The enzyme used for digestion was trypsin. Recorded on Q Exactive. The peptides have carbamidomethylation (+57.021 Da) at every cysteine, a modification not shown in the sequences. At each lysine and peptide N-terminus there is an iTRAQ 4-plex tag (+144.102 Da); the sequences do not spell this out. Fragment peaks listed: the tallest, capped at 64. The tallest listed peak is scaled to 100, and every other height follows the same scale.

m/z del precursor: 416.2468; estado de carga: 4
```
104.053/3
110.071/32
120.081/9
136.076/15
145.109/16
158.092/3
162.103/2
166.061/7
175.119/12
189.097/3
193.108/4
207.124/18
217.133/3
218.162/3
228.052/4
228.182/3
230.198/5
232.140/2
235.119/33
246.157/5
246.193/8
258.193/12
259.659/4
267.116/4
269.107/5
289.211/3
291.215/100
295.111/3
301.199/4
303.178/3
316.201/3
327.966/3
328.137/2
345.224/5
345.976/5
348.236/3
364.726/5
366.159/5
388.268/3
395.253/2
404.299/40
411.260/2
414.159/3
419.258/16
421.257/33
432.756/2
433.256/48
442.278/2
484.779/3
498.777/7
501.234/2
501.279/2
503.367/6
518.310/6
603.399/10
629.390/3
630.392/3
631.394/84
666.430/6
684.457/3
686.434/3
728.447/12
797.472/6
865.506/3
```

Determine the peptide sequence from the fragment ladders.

Precursor record: m/z 416.2468 | charge 4+ | neutral mass 1660.958 Da.

Stepping through the y ions from the C-terminus, beginning from water plus a proton (19.018):
y1 291.215: +272.197 = K(+144.10)
y2 404.299: +113.084 = L/I
y3 503.367: +99.068 = V
y4 666.430: +163.063 = Y
y5 797.472: +131.042 = M
The gap from the last y ion to the whole peptide (MH+) is 864.49, which corresponds to an unassigned stretch

b-ion ladder, read starting at the N-terminus, from a single proton (1.007):
b1 258.193: +257.186 = L/I with the terminal +144.10
b2 421.257: +163.064 = Y
b3 518.310: +97.053 = P
b4 631.394: +113.084 = L/I
b5 728.447: +97.053 = P
b6 865.506: +137.059 = H

Matched to IYPLPHMYVIK, 1660.962 Da calc. The steps do not tell L from I, so the letters chosen there are not shown by the ladders.

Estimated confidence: very high, 99%
Annotated peaks:
M immonium	104.053
H immonium	110.071
Y immonium	136.076
whole tag	145.109
internal-PH-CO	207.124
a1	230.198
internal-PH	235.119
b1	258.193
internal-MY-CO	267.116
internal-HM	269.107
y1	291.215
internal-MY	295.111
internal-PHM	366.159
y2	404.299
b2	421.257
b6²⁺	433.256
b7²⁺	498.777
y3	503.367
b3	518.310
a4	603.399
b4	631.394
y4	666.430
b5	728.447
y5	797.472
b6	865.506